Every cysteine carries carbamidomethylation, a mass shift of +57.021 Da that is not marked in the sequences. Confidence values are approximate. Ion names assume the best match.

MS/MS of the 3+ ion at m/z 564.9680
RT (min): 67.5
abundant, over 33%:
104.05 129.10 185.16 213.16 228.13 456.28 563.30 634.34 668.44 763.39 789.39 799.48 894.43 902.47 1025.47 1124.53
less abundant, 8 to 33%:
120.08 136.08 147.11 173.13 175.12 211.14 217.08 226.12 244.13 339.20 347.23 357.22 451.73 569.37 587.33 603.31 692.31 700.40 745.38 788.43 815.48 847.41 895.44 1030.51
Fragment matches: 104.05: immonium M; 129.10: y_1-H2O; 147.11: y_1; 185.16: a_2; 213.16: b_2; 217.08: internal TD; 244.13: internal DK; 347.23: y_3; 357.22: internal DKI; 456.28: b_4; 563.30: y_5; 569.37: b_5; 634.34: y_6; 668.44: b_6; 745.38: y_7-H2O; 763.39: y_7; 799.48: b_7; 894.43: y_8; 1025.47: y_9; 1124.53: y_10
Ranking:
* LVDKIVMMEATDTVK (almost certain, 99%)
Modifications: none; Chemical formula: C73H129N17O24S2; Mass error: -0.9 ppm; Intensity explained: 67%; From protein: Serine aminopeptidase S33 domain-containing protein (TGME49_286580, S8F5C0); Protein positions: 780-794; Precursor neutral mass: 1691.882 Da; Residues the ladder does not order: L1-V2, D3-K4, T11-D12, T13-V14

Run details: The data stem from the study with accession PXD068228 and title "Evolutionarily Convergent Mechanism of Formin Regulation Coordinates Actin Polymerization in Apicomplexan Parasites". The sample derives from Toxoplasma gondii ME49. The study asks how formin 1 (FRM1) in Toxoplasma gondii is positioned at the parasite apex and regulated during the switch from intracellular replication to motility. Proteins bound to beads, likely co-purifying with FRM1, were identified by mass spectrometry; this revealed a complex with a protein methyltransferase. Digested with trypsin. Data were collected on Orbitrap Eclipse.